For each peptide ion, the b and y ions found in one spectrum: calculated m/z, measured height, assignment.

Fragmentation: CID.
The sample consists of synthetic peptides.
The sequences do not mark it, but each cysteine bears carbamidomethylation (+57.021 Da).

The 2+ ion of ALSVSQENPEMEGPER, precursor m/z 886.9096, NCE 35
272.160	40	b3
371.229	50	b4
401.214	80	y3
458.236	549	y4
472.711	10	y8²⁺
529.732	10	y9²⁺
586.320	60	b6
587.278	340	y5
701.799	140	y12²⁺
715.362	160	b7
718.319	240	y6
751.333	180	y13²⁺
794.849	260	y14²⁺
829.405	410	b8
847.361	110	y7
851.391	50	y15²⁺
926.458	50	b9
944.414	999	y8
1055.500	140	b10
1058.457	649	y9
1186.541	120	b11
1187.500	410	y10
1315.558	390	y11
1372.605	80	b13
1402.590	340	y12
1501.659	80	y13
1598.700	50	b15

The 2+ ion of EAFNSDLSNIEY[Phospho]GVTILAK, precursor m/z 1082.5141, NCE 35
331.234	90	y3
444.318	20	y4
462.198	30	b4
537.268	90	y9²⁺
545.366	290	y5
593.810	60	y10²⁺
644.434	20	y6
650.831	80	y11²⁺
664.257	50	b6
694.347	50	y12²⁺
701.456	250	y7
750.889	90	y13²⁺
777.341	60	b7
808.403	50	y14²⁺
851.919	360	y15²⁺
864.373	50	b8
908.940	160	y16²⁺
944.485	599	y8
978.416	150	b9
982.474	470	y17²⁺
1017.993	400	y18²⁺
1073.528	999	y9
1091.500	60	b10
1186.612	270	y10
1220.543	140	b11
1300.655	420	y11
1387.687	599	y12
1463.573	100	b12
1500.771	160	y13
1520.594	50	b13
1615.798	100	y14
1619.662	130	b14
1702.830	120	y15
1720.710	30	b15
1816.873	130	y16
1833.794	80	b16
1946.878	60	b17
1963.941	20	y17

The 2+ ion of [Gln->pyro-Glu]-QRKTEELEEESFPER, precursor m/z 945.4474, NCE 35
268.140	60	b2
396.235	60	b3
401.214	260	y3
497.283	20	b4
511.725	20	y8²⁺
548.283	190	y4
626.326	340	b5
628.294	10	b10²⁺
635.315	999	y5
671.810	20	b11²⁺
745.344	30	b12²⁺
747.833	40	y12²⁺
755.368	539	b6
764.357	669	y6
793.870	40	b13²⁺
811.881	60	y13²⁺
858.392	40	b14²⁺
868.452	180	b7
889.931	30	y14²⁺
893.400	809	y7
997.495	599	b8
1022.443	290	y8
1126.537	619	b9
1135.527	749	y9
1255.580	809	b10
1264.569	609	y10
1342.612	80	b11
1393.612	150	y11
1489.681	480	b12
1494.659	280	y12
1586.733	20	b13
1622.754	390	y13
1715.776	509	b14

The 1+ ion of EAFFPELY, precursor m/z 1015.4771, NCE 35
295.165	10	y2
348.155	20	b3
495.224	40	b4
521.261	999	y4
592.277	20	b5
668.329	230	y5
721.319	90	b6
815.397	140	y6
834.403	859	b7

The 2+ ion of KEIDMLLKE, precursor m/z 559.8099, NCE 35
243.632	43	b4²⁺
258.145	54	b2
276.155	290	y2
371.229	97	b3
389.239	140	y3
422.236	21	b7²⁺
431.241	32	y7²⁺
486.256	333	b4
495.762	54	y8²⁺
502.324	226	y4
617.296	107	b5
633.364	322	y5
730.380	258	b6
748.391	183	y6
843.464	999	b7
861.475	269	y7
971.559	129	b8
990.518	387	y8

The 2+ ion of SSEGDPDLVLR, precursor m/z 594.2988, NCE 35
175.071	20	b2
288.203	250	y2
304.114	30	b3
356.721	50	y6²⁺
361.135	20	b4
387.271	140	y3
414.235	20	y7²⁺
476.162	539	b5
500.355	40	y4
507.267	170	y9²⁺
550.783	50	y10²⁺
573.215	40	b6
615.382	30	y5
688.242	30	b7
712.435	999	y6
801.326	70	b8
827.462	120	y7
884.484	340	y8
900.395	120	b9
1013.526	100	y9

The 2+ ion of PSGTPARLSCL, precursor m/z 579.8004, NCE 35
185.092	60	b2
242.114	50	b3
292.133	70	y2
343.161	280	b4
379.165	30	y3
408.723	60	y7²⁺
434.238	20	b9²⁺
440.214	20	b5
459.247	20	y8²⁺
487.758	20	y9²⁺
492.249	40	y4
511.251	10	b6
514.253	240	b10²⁺
531.274	10	y10²⁺
648.350	40	y5
667.352	70	b7
719.387	20	y6
780.436	60	b8
816.440	999	y7
867.468	70	b9
917.487	50	y8
974.509	210	y9
1061.541	140	y10

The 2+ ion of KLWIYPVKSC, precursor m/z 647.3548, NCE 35
242.186	70	b2
266.081	180	y2
377.184	20	y6²⁺
394.175	180	y3
428.266	100	b3
493.244	30	y4
514.818	20	b8²⁺
526.765	20	y8²⁺
541.350	370	b4
558.334	170	b9²⁺
590.297	919	y5
704.413	509	b5
753.360	999	y6
801.466	20	b6
866.444	320	y7
900.534	230	b7
1028.629	340	b8
1052.523	509	y8
1115.661	60	b9
1165.607	230	y9

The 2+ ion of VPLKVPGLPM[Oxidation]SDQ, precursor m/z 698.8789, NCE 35
262.103	10	y2
310.213	50	b3
349.135	10	y3
438.307	150	b4
496.171	10	y4
524.815	10	b10²⁺
537.376	549	b5
544.276	10	y10²⁺
568.331	40	b11²⁺
593.224	999	y5
600.818	50	y11²⁺
625.844	739	b12²⁺
634.429	100	b6
649.345	260	y12²⁺
691.450	30	b7
706.308	50	y6
763.329	30	y7
804.534	979	b8
860.382	919	y8
901.587	40	b9
959.450	160	y9
1048.622	50	b10
1087.545	110	y10
1135.654	40	b11
1200.629	60	y11
1250.681	100	b12

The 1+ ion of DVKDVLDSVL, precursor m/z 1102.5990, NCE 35
343.198	20	b3
458.225	70	b4
557.293	100	b5
670.377	160	b6
785.404	260	b7
872.436	140	b8
888.504	70	y8
971.504	999	b9
987.572	140	y9

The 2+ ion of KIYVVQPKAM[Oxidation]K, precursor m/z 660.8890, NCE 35
242.186	61	b2
294.148	61	y2
365.185	61	y3
405.250	61	b3
409.234	61	y7²⁺
458.768	61	y8²⁺
493.280	30	y4
504.318	151	b4
514.319	61	b9²⁺
540.299	424	y9²⁺
587.836	121	b10²⁺
590.333	515	y5
596.842	999	y10²⁺
603.386	454	b5
718.392	91	y6
731.445	333	b6
817.460	484	y7
916.528	182	y8
956.593	91	b8
1027.630	61	b9
1079.592	424	y9
1174.665	151	b10
1192.676	121	y10

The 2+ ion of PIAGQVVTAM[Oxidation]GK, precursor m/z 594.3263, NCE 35
204.134	20	y2
211.144	160	b2
282.181	120	b3
311.665	30	y6²⁺
339.203	60	b4
351.170	60	y3
422.207	140	y4
467.261	120	b5
489.258	20	y10²⁺
523.254	280	y5
545.800	20	y11²⁺
566.330	250	b6
622.323	390	y6
665.398	180	b7
721.391	330	y7
766.446	50	b8
837.483	50	b9
849.450	130	y8
906.471	350	y9
977.508	999	y10
984.518	70	b10
1041.540	10	b11
1090.593	40	y11